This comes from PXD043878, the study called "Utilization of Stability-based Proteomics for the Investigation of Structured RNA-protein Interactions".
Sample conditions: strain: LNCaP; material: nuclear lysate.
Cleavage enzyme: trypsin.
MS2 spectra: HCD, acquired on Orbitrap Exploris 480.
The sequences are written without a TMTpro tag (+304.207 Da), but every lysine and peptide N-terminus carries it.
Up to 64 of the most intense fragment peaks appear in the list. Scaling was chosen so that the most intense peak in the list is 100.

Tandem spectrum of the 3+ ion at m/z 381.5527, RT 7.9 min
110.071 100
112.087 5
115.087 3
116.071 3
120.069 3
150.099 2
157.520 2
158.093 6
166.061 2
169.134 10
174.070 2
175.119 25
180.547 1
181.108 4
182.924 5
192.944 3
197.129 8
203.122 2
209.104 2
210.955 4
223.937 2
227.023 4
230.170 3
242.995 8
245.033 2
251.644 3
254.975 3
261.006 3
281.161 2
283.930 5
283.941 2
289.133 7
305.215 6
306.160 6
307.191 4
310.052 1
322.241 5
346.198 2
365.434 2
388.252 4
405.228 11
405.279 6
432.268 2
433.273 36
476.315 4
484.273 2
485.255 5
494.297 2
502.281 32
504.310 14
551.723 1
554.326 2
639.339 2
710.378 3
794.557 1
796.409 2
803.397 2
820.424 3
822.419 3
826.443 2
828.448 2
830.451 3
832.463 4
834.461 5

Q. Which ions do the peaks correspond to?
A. 175.119: y1 +R | 306.160: y2 +M | 405.228: y3 +V | 502.281: y4 +P | 251.644: y4²⁺ | 639.339: y5 +H | 710.378: y6 +A | 433.273: b1 +Q | 504.310: b2 +A | 158.093: y1-NH3 | 289.133: y2-NH3 | 484.273: y4-H2O | 485.255: y4-NH3 | 405.279: a1 | 476.315: a2 | 169.134: int(PV-CO) | 181.108: int(AH-CO) | 197.129: int(PV) | 209.104: int(AH) | 110.071: imm H | 112.087: imm R-NH3 | 305.215: intact tag

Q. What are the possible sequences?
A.
1. QAHPVMR	0.99

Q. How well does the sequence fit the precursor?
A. Since the calculated m/z is 381.5523, the error works out to +1.0 ppm.

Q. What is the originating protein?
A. RRP12-like protein (RRP12, Q5JTH9), residues 504 to 510.